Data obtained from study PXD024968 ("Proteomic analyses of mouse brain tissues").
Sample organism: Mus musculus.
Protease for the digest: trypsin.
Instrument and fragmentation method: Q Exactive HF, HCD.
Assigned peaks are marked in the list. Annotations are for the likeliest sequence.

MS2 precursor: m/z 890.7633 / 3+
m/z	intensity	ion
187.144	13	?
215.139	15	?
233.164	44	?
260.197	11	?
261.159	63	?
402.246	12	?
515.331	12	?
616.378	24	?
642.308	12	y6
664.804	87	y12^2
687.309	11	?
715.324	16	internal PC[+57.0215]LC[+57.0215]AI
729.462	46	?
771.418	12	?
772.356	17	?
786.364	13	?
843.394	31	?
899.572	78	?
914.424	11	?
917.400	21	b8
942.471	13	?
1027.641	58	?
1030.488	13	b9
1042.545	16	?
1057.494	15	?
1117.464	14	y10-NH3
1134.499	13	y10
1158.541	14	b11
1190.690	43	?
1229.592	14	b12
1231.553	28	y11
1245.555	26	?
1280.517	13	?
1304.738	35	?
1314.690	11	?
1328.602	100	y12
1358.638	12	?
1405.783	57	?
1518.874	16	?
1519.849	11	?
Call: IAMPC[+57.0215]LC[+57.0215]AIAGALPPDYVDASYSSK (prob. 90%)
Modified residues: carbamidomethylation on C5 and carbamidomethylation on C7
Elemental formula: C117H184N28O37S3
Calculated mass: 2669.2539 Da
Mass error: +5.3 ppm
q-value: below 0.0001
Protein match: Ryanodine receptor 1 (Ryr1, E9PZQ0)
Position in protein: 2699-2723
Species: Mus musculus
Precursor neutral mass: 2669.268 Da
Likely interfering peptide: FLITNYQGILTLNIR (2+), giving 261.159 -> b2; 402.246 -> y3; 515.331 -> y4; 616.378 -> y5; 729.462 -> y6; 899.572 -> y8; 1190.690 -> y10; 1304.738 -> y11; 1405.783 -> y12; 1518.874 -> y13